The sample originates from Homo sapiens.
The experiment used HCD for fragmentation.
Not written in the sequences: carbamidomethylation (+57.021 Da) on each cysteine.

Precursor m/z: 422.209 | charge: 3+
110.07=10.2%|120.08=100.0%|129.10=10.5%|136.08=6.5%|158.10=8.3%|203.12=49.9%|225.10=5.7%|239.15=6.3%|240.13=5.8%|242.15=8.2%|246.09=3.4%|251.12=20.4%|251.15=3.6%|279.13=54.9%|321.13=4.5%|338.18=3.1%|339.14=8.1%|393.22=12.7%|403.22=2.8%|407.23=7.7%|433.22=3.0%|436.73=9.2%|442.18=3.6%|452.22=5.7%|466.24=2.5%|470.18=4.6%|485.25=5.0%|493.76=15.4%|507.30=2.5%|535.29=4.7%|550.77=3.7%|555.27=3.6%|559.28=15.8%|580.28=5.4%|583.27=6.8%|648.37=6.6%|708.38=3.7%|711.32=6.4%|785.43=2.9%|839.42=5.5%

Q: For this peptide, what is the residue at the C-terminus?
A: Tyrosine, i.e. Y.

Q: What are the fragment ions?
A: 279.13 (y2), 407.23 (y3), 535.29 (y4), 648.37 (y5), 785.43 (y6), 393.22 (y6++), 436.73 (y7++), 559.28 (y9++), 485.25 (y8-NH3++), 550.77 (y9-NH3++), 251.12 (a2), 225.10 (internal-SH), 242.15 (internal-LQ), 246.09 (internal-MN), 251.15 (internal-HL), 321.13 (internal-NSH-H2O), 338.18 (internal-SHL), 339.14 (internal-NSH), 452.22 (internal-NSHL), 466.24 (internal-SHLQ), 470.18 (internal-MNSH), 507.30 (internal-HLQK), 110.07 (imm H), 120.08 (imm F), 136.08 (imm Y)

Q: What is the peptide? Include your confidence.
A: FMNSHLQKPY [secure]

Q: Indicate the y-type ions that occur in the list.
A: y2, y3, y4, y5, y6, y7 and y9.